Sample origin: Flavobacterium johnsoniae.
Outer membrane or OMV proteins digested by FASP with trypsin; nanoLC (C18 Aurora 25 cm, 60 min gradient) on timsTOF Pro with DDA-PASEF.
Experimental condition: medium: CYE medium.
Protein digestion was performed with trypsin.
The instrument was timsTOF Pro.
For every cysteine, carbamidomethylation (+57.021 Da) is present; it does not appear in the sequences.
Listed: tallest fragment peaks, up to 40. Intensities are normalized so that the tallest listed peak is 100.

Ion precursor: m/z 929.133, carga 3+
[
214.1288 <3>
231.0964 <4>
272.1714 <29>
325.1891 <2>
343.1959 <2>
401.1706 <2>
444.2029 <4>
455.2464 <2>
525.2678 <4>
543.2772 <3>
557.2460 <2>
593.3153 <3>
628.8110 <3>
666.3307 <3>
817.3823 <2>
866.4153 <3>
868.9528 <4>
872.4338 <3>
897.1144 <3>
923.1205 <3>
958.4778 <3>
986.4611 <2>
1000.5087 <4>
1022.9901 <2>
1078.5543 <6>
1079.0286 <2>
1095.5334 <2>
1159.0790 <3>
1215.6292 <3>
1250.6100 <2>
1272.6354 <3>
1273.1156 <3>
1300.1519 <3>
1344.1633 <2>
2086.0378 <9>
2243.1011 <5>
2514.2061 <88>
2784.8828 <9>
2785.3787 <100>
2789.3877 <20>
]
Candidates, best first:
  VAATEASASGIHWTFAPMVDISRDPR - 0.90
Molecular formula: C122H189N35O38S
Calculated monoisotopic mass: 2784.3653 Da
Explained intensity: 72%
Backbone bonds with an ion: 9 of 25
Species: Flavobacterium johnsoniae
Observed mass: 2784.377 Da
Fragment matches: 231.0964 is internal-TE; 272.1714 is y2+; 325.1891 is b4-H2O+; 343.1959 is b4+; 525.2678 is b6-H2O+; 543.2772 is b6+; 593.3153 is y10++; 923.1205 is parent-H2O+++; 958.4778 is b11+; 1078.5543 is y19++; 1095.5334 is b12+; 1272.6354 is y23++; 2243.1011 is b22+; 2514.2061 is b24+; 2785.3787 is parent+